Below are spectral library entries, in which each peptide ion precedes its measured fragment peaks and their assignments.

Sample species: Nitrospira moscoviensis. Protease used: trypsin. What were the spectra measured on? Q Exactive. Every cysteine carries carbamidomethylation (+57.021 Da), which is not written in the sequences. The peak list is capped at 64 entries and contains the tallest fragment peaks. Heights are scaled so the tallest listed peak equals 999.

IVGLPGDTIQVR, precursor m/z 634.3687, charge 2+
101.071:45 <immonium Q>
110.071:34
120.080:81
129.102:83
130.065:45
130.085:16
132.080:34
136.074:21
143.117:74 <int GL-CO>
147.112:26
155.080:32 <int PG>
159.091:131
170.059:55
171.075:18
171.112:14 <int GL>
175.118:107 <y1>
185.164:619 <a2>
189.085:18
199.070:19
213.158:475 <b2>
216.097:19
227.080:20
242.185:21 <a3>
244.106:15
253.226:29
270.106:55 <int PGD>
270.180:947 <b3>
274.186:23 <y2>
275.206:18
281.221:38
296.124:15
314.132:30
353.143:22
355.268:170 <a4>
371.154:31 <int PGDT>
383.264:16 <b4>
385.219:19 <y3-NH3>
402.244:30 <y3>
434.234:15 <y8-H2O 2+>
443.241:189 <y8 2+>
456.244:15
461.202:16
466.227:15
484.236:19 <int PGDTI>
496.179:20
514.192:23
515.326:29 <y4>
523.321:23
589.295:19
612.300:25 <int PGDTIQ>
616.374:233 <y5>
661.261:17
711.366:23
731.407:43 <y6>
732.298:15
735.398:70 <b8-H2O>
788.422:112 <y7>
825.439:16
846.432:14
867.463:18 <y8-H2O>
868.454:56 <y8-NH3>
885.473:999 <y8>
1051.529:29
1055.577:214 <y10>
Reliability: 0.99

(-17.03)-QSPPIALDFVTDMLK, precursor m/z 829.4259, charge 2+
116.069:112
117.590:145
120.080:466 <immonium F>
120.415:118
129.101:503 <y1-H2O>
130.085:180 <y1-NH3>
136.074:259
147.112:213 <y1>
150.983:109
153.588:139
172.983:99
175.118:204
183.148:338
201.123:141 <int VT>
209.051:138
213.085:131
242.855:125
278.113:230 <b3-H2O>
280.201:999
281.524:98
296.123:722 <b3>
308.194:150 <int PPI>
348.119:129 <int TDM>
365.180:231 <a4>
379.232:190 <int PPIA>
393.175:328 <b4>
397.242:117
426.179:125
428.217:121
455.169:124
470.372:151
478.263:267 <a5>
506.259:357 <b5>
508.969:122
577.294:123 <b6>
592.349:121
607.315:194 <y5>
672.419:115
730.392:258 <y13 2+>
744.573:135
968.468:240 <y8>
1081.549:200 <y9>
1152.596:336 <b11>
Reliability: 0.99

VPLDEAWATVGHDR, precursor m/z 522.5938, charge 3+
110.071:115 <immonium H>
120.080:169
128.070:107
129.102:411
130.065:480
130.086:251
136.075:136
143.117:69
147.112:362
153.591:69
157.132:95
159.091:642 <immonium W>
167.054:79
169.133:241 <a2>
170.059:116
173.128:246 <int TV-CO>
175.118:578 <y1>
183.148:494 <int PL-CO>
185.127:70
187.086:140
195.086:63 <int GH>
197.128:167 <b2>
201.122:199 <int TV>
211.143:134 <int PL>
212.060:112
229.117:163 <int LD>
230.127:68
242.616:171 <y4 2+>
245.076:176 <int DE>
260.195:105
290.144:70 <y2>
299.061:91
300.061:128
301.058:145
316.113:201 <int DEA>
326.168:298 <int PLD>
342.671:67 <y6 2+>
344.092:66
347.227:79
347.663:72
358.158:66 <int LDE>
369.640:102
378.194:67 <y7 2+>
418.994:215
427.207:187 <y3>
434.204:68
455.212:173 <int PLDE>
467.199:106 <y4-NH3>
484.223:999 <y4>
526.249:195 <int PLDEA>
583.292:505 <y5>
625.320:96 <b6>
626.312:76
628.786:84 <y11 2+>
666.334:82 <y6-H2O>
684.337:703 <y6>
712.328:92 <int PLDEAW>
737.372:171 <y7-H2O>
755.375:475 <y7>
757.477:65
783.396:67
941.456:200 <y8>
1012.498:141 <y9>
1256.541:64 <y11>
Reliability: 0.99